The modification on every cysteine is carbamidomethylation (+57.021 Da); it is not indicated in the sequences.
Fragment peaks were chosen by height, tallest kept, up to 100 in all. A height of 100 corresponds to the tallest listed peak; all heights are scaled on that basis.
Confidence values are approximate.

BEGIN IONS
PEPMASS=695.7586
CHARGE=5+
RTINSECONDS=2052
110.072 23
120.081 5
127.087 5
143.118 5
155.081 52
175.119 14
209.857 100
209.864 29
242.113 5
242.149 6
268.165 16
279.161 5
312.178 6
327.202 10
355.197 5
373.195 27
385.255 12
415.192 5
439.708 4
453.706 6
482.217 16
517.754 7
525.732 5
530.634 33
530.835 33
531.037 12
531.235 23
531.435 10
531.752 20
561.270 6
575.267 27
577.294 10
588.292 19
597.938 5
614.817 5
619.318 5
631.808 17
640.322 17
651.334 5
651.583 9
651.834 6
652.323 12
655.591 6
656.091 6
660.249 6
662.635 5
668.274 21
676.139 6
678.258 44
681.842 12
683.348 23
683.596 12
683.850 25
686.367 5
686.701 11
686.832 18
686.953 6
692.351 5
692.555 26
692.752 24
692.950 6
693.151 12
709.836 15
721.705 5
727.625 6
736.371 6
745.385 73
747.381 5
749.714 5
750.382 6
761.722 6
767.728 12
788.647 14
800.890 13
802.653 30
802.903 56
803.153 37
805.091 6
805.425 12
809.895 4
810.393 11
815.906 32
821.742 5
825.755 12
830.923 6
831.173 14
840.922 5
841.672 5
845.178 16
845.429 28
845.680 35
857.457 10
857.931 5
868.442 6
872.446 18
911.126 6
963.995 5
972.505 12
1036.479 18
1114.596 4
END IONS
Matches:
- PGLGGGEGGSHGVIQDLSILHQHVQQQPAQHHR	secure, 99%
Modified residues: none; Elemental formula: C148H232N52O46; Cleavages seen: 19 of 32; Measured neutral mass: 3473.757 Da; Order not shown by the fragments: P1-G2, G4-H11, V24-Q27, P28-A29, Q30-H31
Fragment matches: 110.072 = immonium H | 127.087 = a(2) | 155.081 = b(2) | 175.119 = y(1) | 268.165 = b(3) | 312.178 = y(2) | 373.195 = y(6)^2+ | 453.706 = b(11)^2+ | 482.217 = b(12)^2+ | 531.752 = b(13)^2+ | 577.294 = y(4) | 588.292 = b(14)^2+ | 614.817 = y(10)^2+ | 652.323 = b(15)^2+ | 683.348 = y(11)^2+ | 683.850 = y(11)^2+ isotope | 686.367 = y(17)^3+ | 686.701 = y(17)^3+ isotope | 692.351 = prec-17^5+ | 709.836 = b(16)^2+ | 745.385 = y(6) | 747.381 = y(12)^2+ | 749.714 = b(23)^3+ | 800.890 = b(18)-18^2+ | 805.091 = y(20)^3+ | 805.425 = y(20)^3+ isotope | 809.895 = b(18)^2+ | 815.906 = y(13)^2+ | 872.446 = y(14)^2+ | 963.995 = y(16)-17^2+ | 972.505 = y(16)^2+

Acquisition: Organism(s): Homo sapiens. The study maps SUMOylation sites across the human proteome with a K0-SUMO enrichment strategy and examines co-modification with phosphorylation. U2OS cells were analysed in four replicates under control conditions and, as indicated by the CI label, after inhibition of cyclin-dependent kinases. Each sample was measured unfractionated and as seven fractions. Sample conditions: strain: U2OS; material: cells; extract: SUMO-modified peptides enriched; method: Q Exactive HF, fractionated; fraction: fraction 5. Fragmentation method: HCD.